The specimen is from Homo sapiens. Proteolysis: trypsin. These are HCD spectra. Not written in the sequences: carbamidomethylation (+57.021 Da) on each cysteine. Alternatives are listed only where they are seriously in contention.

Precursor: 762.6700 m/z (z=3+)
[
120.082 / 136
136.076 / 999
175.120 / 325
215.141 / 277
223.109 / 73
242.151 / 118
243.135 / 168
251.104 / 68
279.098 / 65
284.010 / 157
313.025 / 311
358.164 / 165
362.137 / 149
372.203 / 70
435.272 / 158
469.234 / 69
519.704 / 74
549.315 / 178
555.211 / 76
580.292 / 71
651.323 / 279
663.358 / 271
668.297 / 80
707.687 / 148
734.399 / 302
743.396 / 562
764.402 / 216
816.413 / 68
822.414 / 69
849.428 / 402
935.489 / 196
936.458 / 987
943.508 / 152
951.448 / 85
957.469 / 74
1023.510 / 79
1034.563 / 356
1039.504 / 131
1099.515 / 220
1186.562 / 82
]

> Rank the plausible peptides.
* LEDYFETDSSYSDANNFIR	0.99

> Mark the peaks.
175.120 y1, 435.272 y3, 549.315 y4, 663.358 y5, 734.399 y6, 849.428 y7, 936.458 y8, 1099.515 y9, 1186.562 y10, 243.135 b2, 358.164 b3, 668.297 b5, 215.141 a2, 223.109 int. SY-CO, 251.104 int. SY, 279.098 int. DY, 555.211 int. EDYF, 120.082 immonium F, 136.076 immonium Y

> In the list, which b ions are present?
b2, b3 and b5.

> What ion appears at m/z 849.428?
Identity of m/z 849.428: y7 - the last 7 residues (DANNFIR), charge 1+.